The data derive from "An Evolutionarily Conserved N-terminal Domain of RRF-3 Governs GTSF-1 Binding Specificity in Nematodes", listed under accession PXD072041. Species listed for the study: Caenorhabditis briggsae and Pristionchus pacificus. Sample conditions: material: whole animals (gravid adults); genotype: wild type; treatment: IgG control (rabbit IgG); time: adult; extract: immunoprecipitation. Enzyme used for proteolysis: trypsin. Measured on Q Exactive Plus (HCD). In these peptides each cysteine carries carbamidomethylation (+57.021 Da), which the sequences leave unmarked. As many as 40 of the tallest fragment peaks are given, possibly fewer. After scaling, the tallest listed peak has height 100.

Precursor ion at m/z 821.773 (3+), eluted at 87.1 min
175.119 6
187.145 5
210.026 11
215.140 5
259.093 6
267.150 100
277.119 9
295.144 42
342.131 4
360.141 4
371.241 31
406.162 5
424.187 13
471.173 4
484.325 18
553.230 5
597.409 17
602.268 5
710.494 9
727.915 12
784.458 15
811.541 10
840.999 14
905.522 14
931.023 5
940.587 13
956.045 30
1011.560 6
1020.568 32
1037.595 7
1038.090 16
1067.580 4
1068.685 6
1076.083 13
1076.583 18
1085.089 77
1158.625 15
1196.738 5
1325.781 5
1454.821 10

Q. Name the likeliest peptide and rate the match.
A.
1) FFEETELIEEQKETLLLPVR (prob. 0.99)

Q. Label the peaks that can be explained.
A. 175.119 (y1), 371.241 (y3), 484.325 (y4), 597.409 (y5), 710.494 (y6), 811.541 (y7), 940.587 (y8), 1068.685 (y9), 1196.738 (y10), 1325.781 (y11), 1454.821 (y12), 727.915 (y12²⁺), 784.458 (y13²⁺), 840.999 (y14²⁺), 905.522 (y15²⁺), 956.045 (y16²⁺), 1020.568 (y17²⁺), 1085.089 (y18²⁺), 1158.625 (y19²⁺), 295.144 (b2), 424.187 (b3), 553.230 (b4), 1011.560 (y17-H2O²⁺), 1076.083 (y18-H2O²⁺), 1076.583 (y18-NH3²⁺), 267.150 (a2), 187.145 (int TL-CO), 215.140 (int TL), 259.093 (int EE), 277.119 (int FE), 342.131 (int EET-H2O), 360.141 (int EET), 406.162 (int FEE)

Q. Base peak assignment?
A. At m/z 267.150 the ion is a2, which denotes the first 2 residues (FF), charge 1+, minus CO.